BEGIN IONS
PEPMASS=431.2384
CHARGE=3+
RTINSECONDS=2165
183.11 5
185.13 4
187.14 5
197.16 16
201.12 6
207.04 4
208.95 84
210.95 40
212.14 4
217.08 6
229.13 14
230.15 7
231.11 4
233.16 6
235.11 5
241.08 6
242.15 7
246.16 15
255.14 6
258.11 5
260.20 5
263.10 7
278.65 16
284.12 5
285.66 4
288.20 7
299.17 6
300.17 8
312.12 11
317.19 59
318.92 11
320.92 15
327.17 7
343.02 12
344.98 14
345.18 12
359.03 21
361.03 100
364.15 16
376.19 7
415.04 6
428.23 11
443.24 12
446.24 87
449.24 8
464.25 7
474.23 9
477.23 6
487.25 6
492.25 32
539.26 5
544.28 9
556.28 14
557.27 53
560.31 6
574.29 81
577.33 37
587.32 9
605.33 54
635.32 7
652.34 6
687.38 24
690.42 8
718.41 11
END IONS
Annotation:
* 246.16 = y2
* 317.19 = y3
* 446.24 = y4
* 574.29 = y5
* 687.38 = y6
* 230.15 = b2
* 345.18 = b3
* 492.25 = b4
* 605.33 = b5
* 718.41 = b6
* 229.13 = y2-NH3
* 300.17 = y3-NH3
* 428.23 = y4-H2O
* 556.28 = y5-H2O
* 557.27 = y5-NH3
* 278.65 = y5-H2O^2
* 212.14 = b2-H2O
* 327.17 = b3-H2O
* 474.23 = b4-H2O
* 587.32 = b5-H2O
* 464.25 = a4
* 577.33 = a5
* 690.42 = a6
* 217.08 = internal TD
* 235.11 = internal DF-CO
* 242.15 = internal LQ
* 258.11 = internal QE
* 263.10 = internal DF
* 364.15 = internal TDF
* 376.19 = internal DFI
* 477.23 = internal TDFI
Interpretation: KTDFILQEAAR - 99%
Theoretical neutral mass: 1290.6932 Da
Explained intensity: 58%
Bonds covered: 8 of 10
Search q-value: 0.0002
Measured neutral mass: 1290.693 Da
Residues whose order the peaks leave open: K1-T2, A10-R11

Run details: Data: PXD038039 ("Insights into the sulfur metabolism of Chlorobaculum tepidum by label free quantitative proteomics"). The origin of the sample is Chlorobaculum tepidum TLS. Sample conditions: material: extracellular sulfur globules; time: 20 hours post incubation. enzyme=trypsin. The peptide ions were fragmented by HCD.